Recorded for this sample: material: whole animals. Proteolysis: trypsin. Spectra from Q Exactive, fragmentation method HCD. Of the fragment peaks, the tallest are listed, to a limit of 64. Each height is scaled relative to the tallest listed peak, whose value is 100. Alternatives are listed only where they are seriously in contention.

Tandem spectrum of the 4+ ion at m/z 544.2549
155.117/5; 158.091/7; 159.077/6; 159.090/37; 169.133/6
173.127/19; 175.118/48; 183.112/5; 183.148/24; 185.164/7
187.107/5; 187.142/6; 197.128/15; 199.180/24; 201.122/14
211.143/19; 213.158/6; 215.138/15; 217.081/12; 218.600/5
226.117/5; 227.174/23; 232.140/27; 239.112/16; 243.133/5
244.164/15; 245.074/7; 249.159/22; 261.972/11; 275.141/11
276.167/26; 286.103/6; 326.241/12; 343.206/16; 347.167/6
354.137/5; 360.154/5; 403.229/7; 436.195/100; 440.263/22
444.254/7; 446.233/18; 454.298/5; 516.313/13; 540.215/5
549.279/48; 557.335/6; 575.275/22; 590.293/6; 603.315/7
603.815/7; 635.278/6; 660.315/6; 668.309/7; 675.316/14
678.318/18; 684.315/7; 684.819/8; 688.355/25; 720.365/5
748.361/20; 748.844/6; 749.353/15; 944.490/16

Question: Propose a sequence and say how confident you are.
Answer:
* HTDWKPLWSTDEEIC[+57.0215]TR (confidence 99%)

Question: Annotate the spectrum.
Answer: y1 = 175.118; y2 = 276.167; y3 = 436.195; y3²⁺ = 218.600; y4 = 549.279; y4²⁺ = 275.141; y5 = 678.318; b2 = 239.112; b3 = 354.137; b4 = 540.215; b5 = 668.309; b11²⁺ = 684.315; b12²⁺ = 748.844; y1-NH3 = 158.091; y5-H2O = 660.315; b11-H2O²⁺ = 675.316; imm(W) = 159.090; b11²⁺ isotope = 684.819

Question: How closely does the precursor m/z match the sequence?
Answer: Compared with the calculated m/z (544.2547), the error amounts to +0.3 ppm.

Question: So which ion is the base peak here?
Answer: Assignment for m/z 436.195: y3, i.e. the last 3 residues (CTR), charge 1+.

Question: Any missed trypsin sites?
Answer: None.

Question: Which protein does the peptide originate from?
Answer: Eukaryotic translation initiation factor 2A (TRIADDRAFT_18281, B3RIF1, Trichoplax adhaerens), residues 96 to 112.